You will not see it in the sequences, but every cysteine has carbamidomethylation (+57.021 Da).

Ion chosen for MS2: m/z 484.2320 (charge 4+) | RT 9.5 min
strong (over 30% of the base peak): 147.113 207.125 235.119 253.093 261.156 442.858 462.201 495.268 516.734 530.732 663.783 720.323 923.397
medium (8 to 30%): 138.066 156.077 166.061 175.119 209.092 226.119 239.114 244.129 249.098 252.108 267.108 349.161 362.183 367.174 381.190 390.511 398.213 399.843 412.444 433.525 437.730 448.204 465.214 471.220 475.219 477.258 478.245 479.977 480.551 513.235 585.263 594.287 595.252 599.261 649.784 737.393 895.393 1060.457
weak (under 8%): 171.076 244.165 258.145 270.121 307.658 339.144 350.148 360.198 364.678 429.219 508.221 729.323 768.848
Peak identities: 147.113 = y1, 207.125 = int PH-28, 235.119 = int PH, 239.114 = int EH-28, 244.129 = y2-17, 249.098 = int EH-18, 252.108 = int HN, 253.093 = b2, 261.156 = y2, 267.108 = int EH, 349.161 = int PHN, 360.198 = y6-18^2+, 381.190 = y3-17, 398.213 = y3, 399.843 = b9^3+, 429.219 = y7-17^2+, 437.730 = y7^2+, 442.858 = b10^3+, 462.201 = b7^2+, 477.258 = y4-18, 478.245 = y4-17, 479.977 = prec-17^4+, 480.551 = b11^3+, 495.268 = y4, 530.732 = b8^2+, 599.261 = b9^2+, 663.783 = b10^2+, 720.323 = b11^2+, 737.393 = y6, 768.848 = b12^2+, 923.397 = b7, 1060.457 = b8
Sequence: HDQQREEHHELPHNK (near certain, 99%)
Chemical formula: C80H120N30O27
Theoretical neutral mass: 1932.8939 Da
Intensity explained: 66%
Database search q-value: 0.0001
Protein: Glycogenin-1 (gyg-1, H2KYQ5)
Position in protein: 319-333
Neutral mass: 1932.899 Da

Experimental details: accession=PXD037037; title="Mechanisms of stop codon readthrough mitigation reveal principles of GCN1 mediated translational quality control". Species in the dataset: Caenorhabditis elegans and Homo sapiens. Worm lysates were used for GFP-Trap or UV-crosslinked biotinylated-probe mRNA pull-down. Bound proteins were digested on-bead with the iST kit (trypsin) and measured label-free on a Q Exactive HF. The sample was digested using trypsin. Fragmentation was carried out by HCD, with Q Exactive HF as the instrument.